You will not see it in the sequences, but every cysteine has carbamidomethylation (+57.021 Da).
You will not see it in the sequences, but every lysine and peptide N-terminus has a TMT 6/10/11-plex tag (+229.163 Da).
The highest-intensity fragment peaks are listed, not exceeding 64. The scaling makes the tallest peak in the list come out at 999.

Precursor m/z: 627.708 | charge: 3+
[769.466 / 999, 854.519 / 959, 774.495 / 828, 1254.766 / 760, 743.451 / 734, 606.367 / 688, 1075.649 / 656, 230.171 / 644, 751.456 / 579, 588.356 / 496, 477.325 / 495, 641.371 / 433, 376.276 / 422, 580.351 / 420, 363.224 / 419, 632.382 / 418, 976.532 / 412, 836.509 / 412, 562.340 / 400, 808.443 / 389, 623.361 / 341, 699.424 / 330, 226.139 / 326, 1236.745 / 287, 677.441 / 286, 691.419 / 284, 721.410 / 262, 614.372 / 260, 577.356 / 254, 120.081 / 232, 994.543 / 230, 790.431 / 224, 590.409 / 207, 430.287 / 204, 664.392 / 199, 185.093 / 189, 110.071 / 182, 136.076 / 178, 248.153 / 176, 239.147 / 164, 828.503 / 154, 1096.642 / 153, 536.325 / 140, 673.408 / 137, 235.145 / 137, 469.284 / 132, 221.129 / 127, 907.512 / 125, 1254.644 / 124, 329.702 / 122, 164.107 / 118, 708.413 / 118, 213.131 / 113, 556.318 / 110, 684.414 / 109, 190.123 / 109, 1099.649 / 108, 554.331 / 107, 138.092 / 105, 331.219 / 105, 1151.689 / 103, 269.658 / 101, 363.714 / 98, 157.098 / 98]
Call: TVFSGSVSIPSITK [99%]
PTMs: only the fixed ones | Formula: C80[13C]8H147N17[15N]2O25 | Monoisotopic mass: 1880.1025 Da | Matched intensity: 29% | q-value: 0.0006 | Protein match: Serine/threonine-protein kinase MRCK alpha (CDC42BPA, Q5VT25) | Species: Homo sapiens | Residues the ladder does not order: none
Peak labels:
* 120.081 = immonium F
* 230.171 = whole tag
* 331.219 = b1
* 376.276 = y1
* 430.287 = b2
* 477.325 = y2
* 577.356 = b3
* 590.409 = y3
* 664.392 = b4
* 677.441 = y4
* 721.410 = b5
* 774.495 = y5
* 790.431 = b6-18
* 808.443 = b6
* 907.512 = b7
* 976.532 = b8-18
* 994.543 = b8

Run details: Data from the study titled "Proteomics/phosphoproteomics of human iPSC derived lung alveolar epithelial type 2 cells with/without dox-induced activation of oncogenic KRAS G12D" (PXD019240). Species: Homo sapiens. Recorded for this sample: strain: iPSC line with NKX2-1 GFP and SFTPC tdTomato reporters; material: iPSC-derived alveolar epithelial type 2 cells; genotype: doxycycline-inducible KRAS G12D in AAVS1; extract: whole proteome; tmt mix: doxycycline vs vehicle. The digesting enzyme was trypsin. Run on Q Exactive HF-X. Note that fragments of known charge are reported as if singly charged.